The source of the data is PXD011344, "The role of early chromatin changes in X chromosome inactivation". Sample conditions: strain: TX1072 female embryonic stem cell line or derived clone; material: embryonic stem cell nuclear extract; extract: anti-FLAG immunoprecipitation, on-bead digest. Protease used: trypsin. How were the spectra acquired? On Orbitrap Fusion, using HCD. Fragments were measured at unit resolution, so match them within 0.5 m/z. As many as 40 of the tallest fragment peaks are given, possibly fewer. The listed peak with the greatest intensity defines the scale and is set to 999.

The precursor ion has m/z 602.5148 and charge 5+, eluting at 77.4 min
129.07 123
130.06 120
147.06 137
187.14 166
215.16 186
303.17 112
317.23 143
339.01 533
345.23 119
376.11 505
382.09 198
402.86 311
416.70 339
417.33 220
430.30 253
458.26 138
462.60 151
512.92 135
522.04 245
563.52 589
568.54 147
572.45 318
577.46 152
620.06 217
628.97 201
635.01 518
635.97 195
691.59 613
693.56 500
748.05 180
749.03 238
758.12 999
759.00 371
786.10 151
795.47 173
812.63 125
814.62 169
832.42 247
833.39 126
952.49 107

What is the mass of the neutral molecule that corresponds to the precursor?
Computed: 3007.538 Da. Method: (m/z − 1.00728) × 5.

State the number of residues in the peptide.
Residues: 26.

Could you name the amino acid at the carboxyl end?
Lysine (K).

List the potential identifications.
HQRGDTHPLTLEEILDETQHLDIGLK - 99%

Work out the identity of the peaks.
129.07 = y1-H2O+, 147.06 = y1+, 317.23 = y3+, 416.70 = b7++, 430.30 = y4+, 512.92 = y9++ or b9-H2O++, 522.04 = b9++, 572.45 = b10++, 577.46 = y10++, 628.97 = b11++, 635.01 = y11++, 691.59 = y12++, 693.56 = b12++, 748.05 = y13++, 749.03 = b13-H2O++, 758.12 = b13++, 795.47 = y7+, 812.63 = y14++, 814.62 = b14++, 832.42 = b7+, 833.39 = b7+ isotope

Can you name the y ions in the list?
y1, y3, y4, y7, y10, y11, y12, y13 and y14.

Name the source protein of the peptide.
General transcription factor IIE subunit 2 (Gtf2e2, Q9D902), residues 90 to 115.

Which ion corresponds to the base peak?
You are looking at b13++ at m/z 758.12, which corresponds to the first 13 residues (HQRGDTHPLTLEE), charge 2+.